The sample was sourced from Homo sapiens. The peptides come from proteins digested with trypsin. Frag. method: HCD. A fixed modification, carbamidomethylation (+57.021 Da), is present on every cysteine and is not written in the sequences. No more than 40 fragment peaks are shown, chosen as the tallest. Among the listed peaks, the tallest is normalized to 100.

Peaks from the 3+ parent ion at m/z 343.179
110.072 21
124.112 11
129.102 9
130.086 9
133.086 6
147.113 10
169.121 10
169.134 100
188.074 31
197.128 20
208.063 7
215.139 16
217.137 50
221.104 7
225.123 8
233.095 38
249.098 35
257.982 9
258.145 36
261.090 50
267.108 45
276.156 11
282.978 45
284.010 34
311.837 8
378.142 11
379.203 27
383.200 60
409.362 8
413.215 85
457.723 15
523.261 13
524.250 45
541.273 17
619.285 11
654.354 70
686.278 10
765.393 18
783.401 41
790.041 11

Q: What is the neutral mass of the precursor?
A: The neutral mass is 1026.515 Da, from (m/z − 1.00728) × 3.

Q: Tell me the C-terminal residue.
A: Lysine, symbol K.

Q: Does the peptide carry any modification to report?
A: Yes, the peptide bears deamidation on Q3.

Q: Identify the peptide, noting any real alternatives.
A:
1) LMQ(+0.98)LQHEK, confident, 99%

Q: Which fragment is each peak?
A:
110.07  imm(H)
129.10  y(1)-H2O
130.09  y(1)-NH3
147.11  y(1)
217.14  a(2)
233.10  int(MQ(+0.98)-CO)
249.10  int(HE-H2O)
258.15  y(2)-H2O
261.09  int(MQ(+0.98))
267.11  int(HE)
276.16  y(2)
383.20  y(6)-H2O^2
413.22  y(3)
457.72  y(7)^2
523.26  y(4)-H2O
524.25  y(4)-NH3
541.27  y(4)
654.35  y(5)
765.39  y(6)-H2O
783.40  y(6)

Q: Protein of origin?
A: Coiled-coil domain-containing protein 6 (CCDC6, Q16204), residues 149 to 156.

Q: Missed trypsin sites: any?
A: No missed cleavages.

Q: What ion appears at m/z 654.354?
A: The peak at m/z 654.354 is assigned to y(5), which represents the last 5 residues (LQHEK), charge 1+.